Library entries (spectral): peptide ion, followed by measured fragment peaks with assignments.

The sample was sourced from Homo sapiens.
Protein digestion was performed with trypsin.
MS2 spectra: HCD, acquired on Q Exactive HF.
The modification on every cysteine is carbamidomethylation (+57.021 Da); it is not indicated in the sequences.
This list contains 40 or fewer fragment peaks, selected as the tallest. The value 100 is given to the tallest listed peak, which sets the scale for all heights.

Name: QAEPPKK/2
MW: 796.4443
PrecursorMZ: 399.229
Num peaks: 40
70.066 43 imm(P)
84.045 9 imm(E-H2O)
84.081 25 imm(K-NH3)
86.097 10
88.040 10
101.071 10 a1
102.055 41 imm(E)
106.033 26
110.072 10
129.102 37 y1-H2O
130.032 7
130.050 8
130.087 20 y1-NH3
147.059 9
147.113 31 y1
155.082 23
175.119 20
182.093 10 b2-H2O
183.077 23 b2-NH3
198.087 8
198.106 16
226.156 23 internal PK
235.161 15 y4^2
272.172 100
290.678 12 y5-H2O^2
300.665 7
301.166 8
311.135 11 b3-H2O
323.208 26 internal PPK
341.219 8
372.261 20 y3
377.187 8
381.714 10
390.225 67 prec-H2O^2
390.721 50 prec-NH3^2
391.217 8
408.189 9 b4-H2O
423.200 12
469.315 73 y4
580.343 8 y5-H2O
How sure: 0.95

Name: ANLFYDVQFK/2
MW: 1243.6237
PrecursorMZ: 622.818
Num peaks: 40
86.097 100 imm(L/I)
101.071 14 imm(Q)
102.055 9
110.072 33
120.081 58 imm(F)
129.102 27 y1-H2O
130.087 8 y1-NH3
136.076 28 imm(Y)
147.113 13 y1
159.092 8
169.061 11 b2-NH3
171.149 14
175.119 20
183.149 8
186.087 52 b2
186.123 8
200.140 8 internal NL-CO
201.123 9
228.135 9 internal NL
233.164 9
254.150 11
294.182 14 y2
299.172 15 b3
348.149 9
401.218 8
440.239 22
508.769 38
514.303 10
521.305 9 y4
557.295 8
636.336 9 y5
643.343 12
687.366 8
742.410 26
799.399 29 y6
820.385 11
879.468 25
919.455 9
946.467 21 y7
1016.532 9
How sure: 0.99

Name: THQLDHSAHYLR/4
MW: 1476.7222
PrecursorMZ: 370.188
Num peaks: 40
110.072 94 imm(H)
120.081 8
129.102 50
130.087 15
136.076 60 imm(Y)
147.113 23
157.134 6
158.092 6 y1-NH3
173.128 26
175.119 51 y1
187.144 8
195.088 8
201.123 15
204.134 17
205.459 6
215.140 6
223.157 13
239.114 11 b2
251.150 18
288.203 18 y2
294.666 6 y4^2
317.219 6
344.927 7 y11^4
345.217 9
374.214 14
408.207 8
423.233 8
451.266 21 y3
489.307 13
497.280 7
536.321 6
537.279 33
538.281 59
575.315 11
602.390 11
607.300 8
624.309 39
625.313 100
659.368 6 y5
746.403 6
How sure: 0.99

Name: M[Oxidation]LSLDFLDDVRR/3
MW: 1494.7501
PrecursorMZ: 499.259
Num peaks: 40
120.081 16 imm(F)
130.033 4
141.102 4
169.133 31
173.129 12 internal LS-CO
175.119 28 y1
197.129 6 b2-CH4SO
201.124 7 internal LS
215.648 38 y3^2
233.132 57 a2
235.107 5
256.130 4
261.128 14 b2
273.162 19 y4^2
316.152 7 internal SLD
324.192 7
387.218 6 y6^2
430.289 10 y3
434.720 7
453.572 20
460.752 62 y7^2
472.251 9
477.925 30 prec-CH4SO^3
493.585 5 prec-NH3^3
518.266 39 y8^2
545.318 6 y4
574.807 26 y9^2
609.318 7 y10-H2O^2
618.323 100 y10^2
623.316 7
643.318 9 y5-NH3
656.325 6
660.348 7 y5
670.854 4
671.354 5
674.863 20 y11^2
679.858 51
756.398 5 y6-NH3
903.473 4 y7-NH3
1018.504 5 y8-NH3
How sure: 0.99

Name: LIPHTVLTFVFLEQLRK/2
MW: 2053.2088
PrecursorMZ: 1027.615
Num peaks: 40
166.061 10
175.119 15
199.181 15 a2
207.124 12 internal PH-CO
235.120 100 internal PH
336.167 17 internal PHT
417.223 10
435.236 14 internal PHTV
548.323 15 internal PHTVL
551.258 12
664.336 9
841.470 9
841.980 13
850.478 13
856.988 9 y14-H2O^2
866.000 11 y14^2
878.431 14
905.524 36 y15-H2O^2
914.531 92 y15^2
933.558 19 y7
934.542 9
991.517 10
1032.626 18 y8
1152.645 16
1153.630 10
1179.701 25 y9
1180.677 11
1263.694 9 y10-NH3
1265.728 16
1280.744 45 y10
1364.791 14
1393.822 46 y11
1465.849 14
1466.825 11
1492.889 35 y12
1575.929 17 y13-H2O
1593.944 48 y13
1699.968 14
1700.948 15
1828.044 10 y15
How sure: 0.99